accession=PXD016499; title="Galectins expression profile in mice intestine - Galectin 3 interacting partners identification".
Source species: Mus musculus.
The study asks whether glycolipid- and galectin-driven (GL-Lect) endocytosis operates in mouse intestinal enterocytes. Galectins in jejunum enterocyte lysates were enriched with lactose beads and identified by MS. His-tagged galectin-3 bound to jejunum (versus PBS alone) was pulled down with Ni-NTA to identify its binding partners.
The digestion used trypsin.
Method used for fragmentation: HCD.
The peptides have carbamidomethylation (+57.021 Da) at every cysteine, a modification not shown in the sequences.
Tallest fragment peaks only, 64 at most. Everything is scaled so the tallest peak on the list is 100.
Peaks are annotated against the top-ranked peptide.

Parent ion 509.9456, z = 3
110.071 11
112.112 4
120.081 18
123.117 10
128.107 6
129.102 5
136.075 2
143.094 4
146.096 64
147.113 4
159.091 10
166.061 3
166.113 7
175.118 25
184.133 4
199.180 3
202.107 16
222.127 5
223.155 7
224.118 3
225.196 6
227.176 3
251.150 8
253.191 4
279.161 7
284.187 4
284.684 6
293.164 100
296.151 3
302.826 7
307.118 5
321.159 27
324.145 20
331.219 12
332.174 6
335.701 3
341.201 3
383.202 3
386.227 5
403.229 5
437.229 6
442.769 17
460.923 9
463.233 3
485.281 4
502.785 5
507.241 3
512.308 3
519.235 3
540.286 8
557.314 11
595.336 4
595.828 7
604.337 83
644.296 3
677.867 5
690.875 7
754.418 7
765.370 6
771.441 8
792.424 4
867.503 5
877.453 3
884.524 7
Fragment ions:
  175.118 y1 +R
  331.219 y2 +R
  166.113 y2^2
  557.314 y4 +PE
  279.161 y4^2
  335.701 y5^2 +L
  771.441 y6 +T
  386.227 y6^2
  884.524 y7 +L
  442.769 y7^2
  341.201 y8^3 +H
  604.337 y9^2 +W
  403.229 y9^3
  677.867 y10^2 +F
  321.159 b2 +[Delta:H(2)C(2)]-FF
  507.241 b3 +W
  644.296 b4 +H
  540.286 y4-17
  754.418 y6-17
  867.503 y7-17
  502.785 y8-17^2
  595.336 y9-18^2
  595.828 y9-17^2
  146.096 a1
  293.164 a2
  223.155 HL-28 internal
  251.150 HL internal
  296.151 WH-28 internal
  324.145 WH internal
  383.202 PER internal
  437.229 WHL internal
  110.071 immonium H
  120.081 immonium F
  159.091 immonium W
Candidate: [Delta:H(2)C(2)]-FFWHLTLPERR, probability 0.80
Precursor neutral mass: 1526.815 Da